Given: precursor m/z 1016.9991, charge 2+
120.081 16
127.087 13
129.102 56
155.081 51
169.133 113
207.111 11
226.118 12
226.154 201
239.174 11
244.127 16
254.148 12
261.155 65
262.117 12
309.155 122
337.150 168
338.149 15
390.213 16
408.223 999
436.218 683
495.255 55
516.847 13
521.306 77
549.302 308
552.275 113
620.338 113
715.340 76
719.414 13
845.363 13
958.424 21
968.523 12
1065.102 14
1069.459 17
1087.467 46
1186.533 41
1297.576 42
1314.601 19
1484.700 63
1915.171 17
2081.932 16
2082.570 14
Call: [-17.0265]-QAGPVIAVQVENEYGSFNK
Confidence in the match: 0.99
PTMs: cyclisation to pyroglutamate on the N-terminus; Molecular formula: C91H137N23O30; Calculated mass: 2031.9902 Da; Cleavages seen: 13 of 18; Stretches of unproven order: Q1-P4, N12-E13, N18-K19
Annotated peaks: {"120.081": "F immonium", "129.102": "y1-18", "155.081": "a2", "226.118": "internal AGP", "244.127": "y2-17", "254.148": "internal GPV", "261.155": "y2", "262.117": "internal FN", "309.155": "a4", "337.150": "b4", "390.213": "y3-18", "408.223": "y3", "436.218": "b5", "495.255": "y4", "521.306": "a6", "549.302": "b6", "552.275": "y5", "620.338": "b7", "715.340": "y6", "958.424": "y8", "1069.459": "y9-18", "1087.467": "y9", "1186.533": "y10", "1297.576": "y11-17", "1314.601": "y11", "1484.700": "y13"}

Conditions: Sampled organism(s): Homo sapiens. Protease used: trypsin. MS/MS fragmentation: HCD.